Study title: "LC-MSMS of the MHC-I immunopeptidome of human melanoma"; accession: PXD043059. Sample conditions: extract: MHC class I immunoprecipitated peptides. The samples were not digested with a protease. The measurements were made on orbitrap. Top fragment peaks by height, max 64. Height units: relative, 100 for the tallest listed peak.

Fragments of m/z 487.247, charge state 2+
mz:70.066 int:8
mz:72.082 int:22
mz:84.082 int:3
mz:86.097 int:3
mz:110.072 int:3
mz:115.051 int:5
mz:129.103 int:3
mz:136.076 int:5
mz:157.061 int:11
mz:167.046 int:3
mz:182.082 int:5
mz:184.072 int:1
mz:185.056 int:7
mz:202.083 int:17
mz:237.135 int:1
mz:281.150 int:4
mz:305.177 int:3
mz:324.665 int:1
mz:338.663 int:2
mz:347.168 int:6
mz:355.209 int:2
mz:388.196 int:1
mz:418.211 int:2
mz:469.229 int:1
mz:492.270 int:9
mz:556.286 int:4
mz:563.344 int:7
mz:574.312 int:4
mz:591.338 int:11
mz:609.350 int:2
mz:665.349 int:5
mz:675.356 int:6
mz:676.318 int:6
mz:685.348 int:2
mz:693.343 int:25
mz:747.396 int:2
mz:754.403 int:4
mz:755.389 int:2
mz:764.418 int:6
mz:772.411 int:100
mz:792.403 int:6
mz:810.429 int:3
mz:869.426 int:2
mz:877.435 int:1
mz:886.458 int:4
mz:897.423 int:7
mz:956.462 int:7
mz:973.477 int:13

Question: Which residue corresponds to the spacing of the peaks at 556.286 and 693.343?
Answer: The distance between the peaks is 137.057, which fits the residue mass of histidine (H), 137.059.

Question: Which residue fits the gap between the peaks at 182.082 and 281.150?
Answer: Difference 99.068, in line with valine (V) (residue mass 99.068).

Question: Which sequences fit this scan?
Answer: SNPTRHVY (99%)

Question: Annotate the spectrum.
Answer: immonium P = 70.066, immonium V = 72.082, immonium H = 110.072, immonium Y = 136.076, y1+ = 182.082, b2-H2O+ = 184.072, b2-NH3+ = 185.056, b2+ = 202.083, internal-HV = 237.135, y2+ = 281.150, b6-NH3++ = 338.663, internal-PTR = 355.209, b7-NH3++ = 388.196, y3+ = 418.211, internal-PTRH = 492.270, b5+ = 556.286, y4+ = 574.312, internal-PTRHV = 591.338, a6+ = 665.349, y5+ = 675.356, b6-NH3+ = 676.318, b6+ = 693.343, y6-H2O+ = 754.403, y6-NH3+ = 755.389, y6+ = 772.411, y7-NH3+ = 869.426, y7+ = 886.458

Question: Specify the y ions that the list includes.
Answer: y1, y2, y3, y4, y5, y6 and y7.

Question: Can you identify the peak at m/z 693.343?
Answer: The peak at m/z 693.343 comes from b6+, that is, the first 6 residues (SNPTRH), charge 1+.

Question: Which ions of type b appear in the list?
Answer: b2, b5 and b6.

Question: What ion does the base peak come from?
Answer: The peak at m/z 772.411 belongs to y6+, i.e. the last 6 residues (PTRHVY), charge 1+.